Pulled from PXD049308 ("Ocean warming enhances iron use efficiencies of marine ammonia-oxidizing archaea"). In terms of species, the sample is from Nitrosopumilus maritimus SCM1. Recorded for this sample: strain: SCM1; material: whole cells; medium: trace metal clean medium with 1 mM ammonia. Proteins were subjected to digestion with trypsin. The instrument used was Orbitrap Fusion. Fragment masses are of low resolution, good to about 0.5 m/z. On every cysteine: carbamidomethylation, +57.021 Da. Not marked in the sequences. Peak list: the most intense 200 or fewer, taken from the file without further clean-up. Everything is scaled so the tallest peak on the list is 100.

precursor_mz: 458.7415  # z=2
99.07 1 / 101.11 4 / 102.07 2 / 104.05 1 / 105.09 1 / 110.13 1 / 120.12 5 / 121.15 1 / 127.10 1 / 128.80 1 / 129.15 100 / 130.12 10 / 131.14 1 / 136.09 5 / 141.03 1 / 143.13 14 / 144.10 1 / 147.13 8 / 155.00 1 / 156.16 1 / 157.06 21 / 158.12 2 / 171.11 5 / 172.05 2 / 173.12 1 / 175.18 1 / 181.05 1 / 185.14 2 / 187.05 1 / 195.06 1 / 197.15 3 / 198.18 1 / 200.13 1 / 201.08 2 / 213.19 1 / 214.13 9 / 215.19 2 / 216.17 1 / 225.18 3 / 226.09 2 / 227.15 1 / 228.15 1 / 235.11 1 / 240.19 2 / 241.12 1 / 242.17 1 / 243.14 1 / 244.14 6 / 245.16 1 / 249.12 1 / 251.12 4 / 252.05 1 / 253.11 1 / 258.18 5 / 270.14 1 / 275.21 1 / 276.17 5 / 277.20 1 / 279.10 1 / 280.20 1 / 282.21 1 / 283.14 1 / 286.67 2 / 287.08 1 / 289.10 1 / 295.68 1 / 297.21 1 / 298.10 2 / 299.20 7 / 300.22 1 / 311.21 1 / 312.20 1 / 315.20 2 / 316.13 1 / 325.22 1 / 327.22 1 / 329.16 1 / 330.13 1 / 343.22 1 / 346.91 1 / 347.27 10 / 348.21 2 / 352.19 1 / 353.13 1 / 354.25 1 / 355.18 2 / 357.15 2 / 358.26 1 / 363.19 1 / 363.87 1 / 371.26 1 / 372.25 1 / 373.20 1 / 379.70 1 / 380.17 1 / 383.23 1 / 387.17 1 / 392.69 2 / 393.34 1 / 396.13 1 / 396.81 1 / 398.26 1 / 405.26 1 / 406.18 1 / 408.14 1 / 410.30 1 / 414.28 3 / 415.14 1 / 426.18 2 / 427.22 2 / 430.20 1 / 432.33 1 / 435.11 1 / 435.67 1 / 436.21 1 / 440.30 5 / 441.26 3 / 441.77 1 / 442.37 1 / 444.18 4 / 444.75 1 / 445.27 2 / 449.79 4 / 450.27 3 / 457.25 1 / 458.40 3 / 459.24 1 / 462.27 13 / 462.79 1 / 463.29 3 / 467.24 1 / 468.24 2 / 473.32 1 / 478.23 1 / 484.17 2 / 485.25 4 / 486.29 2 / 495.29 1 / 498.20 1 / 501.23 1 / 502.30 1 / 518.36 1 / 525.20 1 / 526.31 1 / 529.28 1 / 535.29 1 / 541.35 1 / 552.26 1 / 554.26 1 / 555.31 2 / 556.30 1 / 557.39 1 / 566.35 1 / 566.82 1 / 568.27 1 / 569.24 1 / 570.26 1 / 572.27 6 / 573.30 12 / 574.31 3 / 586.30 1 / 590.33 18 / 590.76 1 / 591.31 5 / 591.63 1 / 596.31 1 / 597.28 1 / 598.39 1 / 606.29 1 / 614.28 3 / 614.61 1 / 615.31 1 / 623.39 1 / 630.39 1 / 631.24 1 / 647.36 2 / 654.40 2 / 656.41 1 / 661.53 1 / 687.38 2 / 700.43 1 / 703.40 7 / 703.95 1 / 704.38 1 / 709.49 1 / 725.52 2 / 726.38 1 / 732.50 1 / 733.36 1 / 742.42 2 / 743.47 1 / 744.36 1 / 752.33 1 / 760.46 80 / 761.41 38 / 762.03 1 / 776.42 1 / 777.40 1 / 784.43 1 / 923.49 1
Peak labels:
- 147.13: y(1) +K
- 276.17: y(2) +E
- 347.27: y(3) +A
- 462.27: y(4) +D
- 590.33: y(5) +Q
- 703.40: y(6) +L
- 760.46: y(7) +G
- 157.06: b(2) +GV
- 214.13: b(3) +G
- 258.18: y(2)-H2O
- 444.18: y(4)-H2O
- 572.27: y(5)-H2O
- 573.30: y(5)-NH3
- 129.15: a(2)
- 299.20: a(4)
- 449.79: precursor-H2O²⁺
- 574.31: y(5)-NH3 iso1
- 761.41: y(7) iso1
Interpretation: GVGLQDAEK
ID confidence: near certain, 99%
Modified residues: none
Elemental formula: C38H65N11O15
Monoisotopic mass: 915.4662 Da
Share of listed intensity explained: 57%
Cleavages seen: 7 of 8
Species: Nitrosopumilus maritimus
Order taken from the database: G1-V2